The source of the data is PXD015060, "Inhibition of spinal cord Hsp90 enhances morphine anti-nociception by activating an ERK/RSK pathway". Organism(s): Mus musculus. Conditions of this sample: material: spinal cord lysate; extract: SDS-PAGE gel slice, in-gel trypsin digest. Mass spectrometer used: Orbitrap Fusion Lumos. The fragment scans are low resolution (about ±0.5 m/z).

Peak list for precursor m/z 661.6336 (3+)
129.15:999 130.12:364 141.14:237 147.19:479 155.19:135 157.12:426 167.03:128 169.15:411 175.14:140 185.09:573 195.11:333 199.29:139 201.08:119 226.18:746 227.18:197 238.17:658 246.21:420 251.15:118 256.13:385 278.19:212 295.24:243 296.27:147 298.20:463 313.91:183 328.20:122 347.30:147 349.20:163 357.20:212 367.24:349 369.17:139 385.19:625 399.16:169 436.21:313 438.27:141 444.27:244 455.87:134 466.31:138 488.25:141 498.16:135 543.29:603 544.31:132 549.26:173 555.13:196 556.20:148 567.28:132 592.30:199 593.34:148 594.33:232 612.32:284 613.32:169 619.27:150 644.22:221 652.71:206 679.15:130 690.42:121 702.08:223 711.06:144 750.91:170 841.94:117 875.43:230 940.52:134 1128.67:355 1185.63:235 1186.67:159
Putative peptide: SPAEPKS(+79.97)PAEAKS(+79.97)PAEVK
Confidence in the match: near certain
Mods: phosphorylation on S7 and phosphorylation on S13 | Chemical formula: C79H133N21O34P2 | Share of listed intensity explained: 42% | Protein match: Neurofilament heavy polypeptide (Nefh, P19246) | Neutral mass: 1981.879 Da | Residues whose order the peaks leave open: S1-P2, P5-S13, P14-E16
Fragment matches: 129.15: y(1)-H2O, 147.19: y(1), 157.12: a(2), 167.03: b(2)-H2O, 185.09: b(2), 238.17: b(3)-H2O, 246.21: y(2), 256.13: b(3), 357.20: y(3)-H2O or a(4), 367.24: b(4)-H2O, 385.19: b(4), 543.29: y(5), 544.31: y(5) iso1, 555.13: y(10)^2 or y(11)-H3PO4^2, 592.30: b(6)-H2O, 612.32: y(6)-H3PO4, 750.91: y(14)-H3PO4^2, 940.52: y(9)-H3PO4